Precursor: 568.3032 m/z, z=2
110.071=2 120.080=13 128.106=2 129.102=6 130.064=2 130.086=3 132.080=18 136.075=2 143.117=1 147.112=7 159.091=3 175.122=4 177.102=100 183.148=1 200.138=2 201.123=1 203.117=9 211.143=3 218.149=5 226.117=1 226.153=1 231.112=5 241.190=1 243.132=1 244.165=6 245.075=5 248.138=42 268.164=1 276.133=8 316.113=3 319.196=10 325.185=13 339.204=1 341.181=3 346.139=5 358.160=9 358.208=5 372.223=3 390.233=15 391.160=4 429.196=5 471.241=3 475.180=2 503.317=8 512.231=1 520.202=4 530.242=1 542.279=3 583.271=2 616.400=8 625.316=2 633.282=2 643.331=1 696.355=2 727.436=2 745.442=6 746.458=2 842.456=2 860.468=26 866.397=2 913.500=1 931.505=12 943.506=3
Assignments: 120.080 F immonium, 129.102 y1-18, 130.086 y1-17, 147.112 y1, 177.102 a1, 200.138 y2-18, 201.123 y2-17, 218.149 y2, 243.132 EL internal, 245.075 DE internal, 248.138 a2, 276.133 b2, 316.113 ADE internal, 319.196 y3, 358.160 DEL internal, 372.223 y4-18, 390.233 y4, 391.160 b3, 429.196 ADEL internal, 471.241 DELI internal, 503.317 y5, 520.202 b4, 616.400 y6, 633.282 b5, 727.436 y7-18, 745.442 y7, 842.456 y8-18, 860.468 y8, 913.500 y9-18, 931.505 y9
Assignment: [Carbamidomethyl]-FADELIATAK
Certainty: 0.85
Modified residues: carbamidomethylation on the N-terminus | Calculated monoisotopic mass: 1134.5921 Da | Error: -0.2 ppm | Intensity explained: 74% | Bonds covered: 9 of 9 | Protein: Fructose-bisphosphate aldolase (fba, Q86A67) | Location: 5-14 | Stretches of unproven order: none

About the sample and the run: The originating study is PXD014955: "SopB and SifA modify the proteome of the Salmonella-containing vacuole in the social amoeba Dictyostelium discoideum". The study's record names Dictyostelium discoideum and Salmonella enterica subsp. enterica serovar Typhimurium str. 14028S. Conditions of this sample: fraction: gel slice 6. Proteins were subjected to digestion with trypsin. Instrument: Q Exactive, HCD.